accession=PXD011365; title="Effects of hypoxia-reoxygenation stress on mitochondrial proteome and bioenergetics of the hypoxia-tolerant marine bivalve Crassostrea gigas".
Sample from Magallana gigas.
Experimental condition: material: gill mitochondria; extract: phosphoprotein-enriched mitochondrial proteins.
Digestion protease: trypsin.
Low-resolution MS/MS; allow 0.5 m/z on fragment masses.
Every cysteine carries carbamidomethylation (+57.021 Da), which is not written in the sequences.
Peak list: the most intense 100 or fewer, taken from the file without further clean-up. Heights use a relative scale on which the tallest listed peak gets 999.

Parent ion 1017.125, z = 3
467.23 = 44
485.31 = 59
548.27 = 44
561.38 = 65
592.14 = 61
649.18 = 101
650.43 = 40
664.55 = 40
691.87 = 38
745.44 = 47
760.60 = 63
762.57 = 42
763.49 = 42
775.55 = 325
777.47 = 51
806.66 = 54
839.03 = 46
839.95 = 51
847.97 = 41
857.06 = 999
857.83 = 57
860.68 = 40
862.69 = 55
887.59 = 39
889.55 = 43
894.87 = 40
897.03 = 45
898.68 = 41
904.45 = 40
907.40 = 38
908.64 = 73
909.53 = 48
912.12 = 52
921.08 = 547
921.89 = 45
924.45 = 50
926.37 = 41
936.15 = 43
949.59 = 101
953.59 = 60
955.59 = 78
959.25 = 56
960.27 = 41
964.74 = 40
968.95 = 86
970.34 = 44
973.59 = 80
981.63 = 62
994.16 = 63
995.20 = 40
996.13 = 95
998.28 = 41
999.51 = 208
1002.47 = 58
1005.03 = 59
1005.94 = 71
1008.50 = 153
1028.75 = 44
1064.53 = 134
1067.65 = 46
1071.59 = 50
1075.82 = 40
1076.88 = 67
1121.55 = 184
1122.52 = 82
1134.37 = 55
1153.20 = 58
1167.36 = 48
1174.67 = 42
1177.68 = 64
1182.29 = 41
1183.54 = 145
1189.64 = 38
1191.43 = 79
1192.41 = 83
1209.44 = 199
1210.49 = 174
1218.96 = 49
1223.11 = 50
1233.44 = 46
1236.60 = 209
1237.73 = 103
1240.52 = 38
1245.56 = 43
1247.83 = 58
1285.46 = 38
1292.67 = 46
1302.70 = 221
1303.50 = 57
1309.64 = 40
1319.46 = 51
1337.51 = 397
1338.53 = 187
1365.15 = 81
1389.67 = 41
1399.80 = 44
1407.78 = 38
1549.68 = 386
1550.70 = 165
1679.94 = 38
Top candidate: VQSMPSDYSDVQPESYDPDFISQISSK
Confidence: almost certain, 99%
Intensity explained: 38% | Bond coverage: 8 of 26 | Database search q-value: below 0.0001 | Residues whose order the peaks leave open: V1-M4, P5-Y8, S9-V11, P13-Y16, P18-I21, S22-I24, S25-K27
Peak annotations:
| m/z | ion |
|---|---|
| 857.06 | y15^2 |
| 921.08 | y16^2 |
| 1337.51 | b12 |
| 1302.70 | y23^2 |
| 1236.60 | y11 |
| 1209.44 | b11 |
| 1338.53 | b12 13C |
| 1121.55 | y10 |
| 1237.73 | y11 13C |
| 649.18 | y6 |
| 1122.52 | y10 13C |
| 1365.15 | b24^2 |
| 1191.43 | b11-H2O |
| 1319.46 | b12-H2O |
| 1071.59 | y19^2 |